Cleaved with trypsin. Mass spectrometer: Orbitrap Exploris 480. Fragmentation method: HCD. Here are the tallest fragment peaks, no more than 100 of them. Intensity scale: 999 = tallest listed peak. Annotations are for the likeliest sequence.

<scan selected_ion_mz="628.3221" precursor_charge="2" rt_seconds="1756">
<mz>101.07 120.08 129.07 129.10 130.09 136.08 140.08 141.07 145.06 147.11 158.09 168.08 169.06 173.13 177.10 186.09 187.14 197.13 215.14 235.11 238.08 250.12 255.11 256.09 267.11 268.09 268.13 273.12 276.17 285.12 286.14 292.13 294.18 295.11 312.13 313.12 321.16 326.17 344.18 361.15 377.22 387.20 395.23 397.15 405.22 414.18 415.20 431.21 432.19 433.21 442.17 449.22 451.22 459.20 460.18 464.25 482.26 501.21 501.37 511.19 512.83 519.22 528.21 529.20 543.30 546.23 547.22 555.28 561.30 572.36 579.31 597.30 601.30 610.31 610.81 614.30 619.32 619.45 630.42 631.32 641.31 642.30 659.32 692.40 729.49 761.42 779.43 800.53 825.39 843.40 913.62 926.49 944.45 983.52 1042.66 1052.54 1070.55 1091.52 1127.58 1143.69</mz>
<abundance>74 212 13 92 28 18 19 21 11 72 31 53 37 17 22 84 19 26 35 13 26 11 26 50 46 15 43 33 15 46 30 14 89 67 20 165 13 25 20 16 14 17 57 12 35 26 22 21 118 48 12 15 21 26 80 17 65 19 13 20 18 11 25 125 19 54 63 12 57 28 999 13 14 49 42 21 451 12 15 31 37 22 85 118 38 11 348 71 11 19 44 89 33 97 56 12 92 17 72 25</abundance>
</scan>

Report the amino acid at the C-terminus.
Lysine (K)

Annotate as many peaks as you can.
| m/z | ion |
|---|---|
| 147.11 | y1 +K |
| 294.18 | y2 +F |
| 395.23 | y3 +T |
| 482.26 | y4 +S |
| 579.31 | y5 +P |
| 692.40 | y6 +I |
| 779.43 | y7 +S |
| 926.49 | y8 +F |
| 983.52 | y9 +G |
| 1070.55 | y10 +S |
| 1127.58 | y11 +G |
| 186.09 | b2 +QG |
| 273.12 | b3 +S |
| 129.10 | y1-H2O |
| 130.09 | y1-NH3 |
| 276.17 | y2-H2O |
| 377.22 | y3-H2O |
| 464.25 | y4-H2O |
| 561.30 | y5-H2O |
| 761.42 | y7-H2O |
| 1052.54 | y10-H2O |
| 555.28 | y11-H2O^2 |
| 168.08 | b2-H2O |
| 169.06 | b2-NH3 |
| 255.11 | b3-H2O |
| 256.09 | b3-NH3 |
| 312.13 | b4-H2O |
| 313.12 | b4-NH3 |
| 459.20 | b5-H2O |
| 460.18 | b5-NH3 |
| 546.23 | b6-H2O |
| 547.22 | b6-NH3 |
| 659.32 | b7-H2O |
| 843.40 | b9-H2O |
| 944.45 | b10-H2O |
| 1091.52 | b11-H2O |
| 101.07 | a1 |
| 158.09 | a2 |
| 619.32 | parent-H2O^2 |
| 145.06 | int(GS) |
| 235.11 | int(FS) |
| 268.13 | int(PST-H2O) |
| 286.14 | int(PST) |
| 292.13 | int(SGF) |
| 405.22 | int(GFSI) |
| 433.21 | int(PSTF) |
| 120.08 | F immonium |

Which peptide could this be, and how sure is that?
QGSGFSIPSTFK
Confidence: confident, 99%
Other candidates: -
Likely interfering peptide: LTELAVELLKK, 2+, precursor 628.90. Ions: b2 215.14, b3 344.18, y4 501.37, y5 630.42, y6 729.49, y7 800.53, y8 913.62, y9 1042.66